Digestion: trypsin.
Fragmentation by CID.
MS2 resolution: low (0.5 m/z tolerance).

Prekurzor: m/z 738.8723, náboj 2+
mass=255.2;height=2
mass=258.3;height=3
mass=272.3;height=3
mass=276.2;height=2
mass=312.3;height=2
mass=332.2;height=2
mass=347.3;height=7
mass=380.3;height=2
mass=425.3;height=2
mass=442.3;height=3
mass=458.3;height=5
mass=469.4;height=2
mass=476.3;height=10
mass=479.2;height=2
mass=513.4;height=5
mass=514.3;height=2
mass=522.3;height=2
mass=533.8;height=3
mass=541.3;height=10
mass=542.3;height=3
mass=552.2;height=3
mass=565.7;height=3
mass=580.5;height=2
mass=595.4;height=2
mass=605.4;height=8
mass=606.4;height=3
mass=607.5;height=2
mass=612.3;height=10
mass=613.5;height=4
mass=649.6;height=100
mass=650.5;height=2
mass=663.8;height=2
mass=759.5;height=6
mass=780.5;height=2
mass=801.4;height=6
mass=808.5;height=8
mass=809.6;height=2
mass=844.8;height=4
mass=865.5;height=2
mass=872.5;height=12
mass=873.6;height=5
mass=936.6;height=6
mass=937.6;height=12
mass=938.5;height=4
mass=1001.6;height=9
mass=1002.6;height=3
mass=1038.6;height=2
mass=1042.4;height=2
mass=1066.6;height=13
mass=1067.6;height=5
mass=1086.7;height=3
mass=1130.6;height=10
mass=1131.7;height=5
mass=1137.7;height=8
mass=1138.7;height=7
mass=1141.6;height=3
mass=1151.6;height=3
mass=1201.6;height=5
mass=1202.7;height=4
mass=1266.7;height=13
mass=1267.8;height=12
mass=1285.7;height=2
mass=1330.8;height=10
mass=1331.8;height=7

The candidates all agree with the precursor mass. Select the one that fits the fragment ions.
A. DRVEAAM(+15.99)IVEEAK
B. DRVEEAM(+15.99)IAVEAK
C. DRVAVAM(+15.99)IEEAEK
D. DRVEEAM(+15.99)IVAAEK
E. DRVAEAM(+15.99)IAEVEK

DRVAVAM(+15.99)IEEAEK, choice C.

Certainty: 0.99
Annotation:
ion	m/z
b2-NH3	255.2
y2-H2O	258.3
b2	272.3
y2	276.2
y3	347.3
b4-NH3	425.3
b4	442.3
y4-H2O	458.3
y4	476.3
a5	513.4
b5	541.3
b5 iso1	542.3
b6-NH3	595.4
y5	605.4
y5 iso1	606.4
b6	612.3
b6 iso1	613.5
b7	759.5
b8	872.5
b8 iso1	873.6
y8	936.6
b9	1001.6
b9 iso1	1002.6
b10	1130.6
b10 iso1	1131.7
b11	1201.6
b11 iso1	1202.7
b12	1330.8
b12 iso1	1331.8